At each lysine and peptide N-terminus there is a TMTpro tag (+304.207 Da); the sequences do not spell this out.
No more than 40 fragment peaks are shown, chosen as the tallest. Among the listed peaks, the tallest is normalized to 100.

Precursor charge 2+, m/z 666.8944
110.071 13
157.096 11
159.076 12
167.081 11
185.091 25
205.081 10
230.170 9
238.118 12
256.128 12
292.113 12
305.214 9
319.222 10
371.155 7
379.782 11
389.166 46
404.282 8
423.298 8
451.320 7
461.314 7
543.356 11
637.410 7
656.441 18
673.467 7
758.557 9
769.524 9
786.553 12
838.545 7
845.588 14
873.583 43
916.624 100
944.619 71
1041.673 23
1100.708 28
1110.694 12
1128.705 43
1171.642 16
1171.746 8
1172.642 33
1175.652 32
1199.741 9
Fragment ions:
| m/z | ion |
|---|---|
| 205.08 | y2 +AD |
| 292.11 | y3 +S |
| 389.17 | y4 +P |
| 461.31 | b1 +R |
| 673.47 | b3 +VI |
| 786.55 | b4 +I |
| 873.58 | b5 +S |
| 944.62 | b6 +A |
| 1041.67 | b7 +P |
| 1128.71 | b8 +S |
| 1199.74 | b9 +A |
| 371.16 | y4-H2O |
| 543.36 | b2-NH3 |
| 656.44 | b3-NH3 |
| 769.52 | b4-NH3 |
| 1110.69 | b8-H2O |
| 758.56 | a4 |
| 845.59 | a5 |
| 916.62 | a6 |
| 1100.71 | a8 |
| 1171.75 | a9 |
| 157.10 | internal PS-CO |
| 159.08 | internal SA |
| 167.08 | internal PS-H2O |
| 185.09 | internal PS |
| 238.12 | internal SAP-H2O |
| 256.13 | internal SAP |
| 305.21 | intact tag |
Rank 1: RVIISAPSAD
Confidence: 0.99
Calculated mass: 1331.7734 Da; Precursor mass error: +0.7 ppm; Share of listed intensity explained: 79%; Cleavages seen: 8 of 9; Neutral mass: 1331.774 Da; Peptide ends: one end was not made by the enzyme

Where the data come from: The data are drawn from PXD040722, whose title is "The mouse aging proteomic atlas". Biological source: Mus musculus. The digestion used trypsin. Measurements were performed with Orbitrap Fusion Lumos as the instrument.